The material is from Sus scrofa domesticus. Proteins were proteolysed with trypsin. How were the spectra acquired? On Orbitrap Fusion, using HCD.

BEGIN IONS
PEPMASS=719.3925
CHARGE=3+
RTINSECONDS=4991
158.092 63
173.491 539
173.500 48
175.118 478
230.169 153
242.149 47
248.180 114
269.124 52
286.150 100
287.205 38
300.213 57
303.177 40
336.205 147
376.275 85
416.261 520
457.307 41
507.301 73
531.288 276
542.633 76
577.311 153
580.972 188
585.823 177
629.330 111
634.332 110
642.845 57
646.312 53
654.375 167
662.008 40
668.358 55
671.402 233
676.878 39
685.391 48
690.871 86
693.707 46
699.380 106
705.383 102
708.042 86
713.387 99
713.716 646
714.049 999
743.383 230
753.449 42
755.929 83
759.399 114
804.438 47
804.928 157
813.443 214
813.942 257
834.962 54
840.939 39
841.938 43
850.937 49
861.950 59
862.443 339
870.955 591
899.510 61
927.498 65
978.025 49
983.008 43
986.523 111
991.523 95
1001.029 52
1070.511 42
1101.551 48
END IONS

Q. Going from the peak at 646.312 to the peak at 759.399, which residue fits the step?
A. Observed 113.087, residue mass 113.084, matched to leucine or isoleucine (L/I).

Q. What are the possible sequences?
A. (+229.16)-ARVDVERDNLLDDLQR (confidence 0.99)

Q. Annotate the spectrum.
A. 158.092: y1-NH3; 175.118: y1; 230.169: cleaved tag; 242.149: int LQ; 286.150: y2-NH3; 303.177: y2; 336.205: b4++; 416.261: y3; 457.307: b2; 531.288: y4; 577.311: b8-NH3++; 585.823: b8++; 629.330: y10++; 634.332: b9-NH3++; 642.845: b9++; 646.312: y5; 654.375: b4-NH3; 671.402: b4; 690.871: b10-NH3++; 699.380: b10++; 713.387: prec-H2O+++; 713.716: prec-NH3+++; 714.049: prec-NH3+++ M+1; 743.383: y12++; 753.449: b5-NH3; 755.929: b11++; 759.399: y6; 804.438: b12-H2O++; 804.928: b12-NH3++; 813.443: b12++; 813.942: b12++ M+1; 861.950: b13-H2O++; 862.443: b13-NH3++; 870.955: b13++; 899.510: b6; 927.498: b14++; 983.008: b15-NH3++; 986.523: y8; 991.523: b15++; 1101.551: y9

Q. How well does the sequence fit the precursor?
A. The calculated m/z equals 719.3922; accordingly, the error equals +0.4 ppm.

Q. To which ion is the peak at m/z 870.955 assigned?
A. The ion observed at m/z 870.955 is b13++. It represents the first 13 residues (ARVDVERDNLLDD), charge 2+.

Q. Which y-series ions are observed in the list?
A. y1, y2, y3, y4, y5, y6, y8, y9, y10 and y12.

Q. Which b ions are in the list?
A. b2, b4, b6, b8, b9, b10, b11, b12, b13, b14 and b15.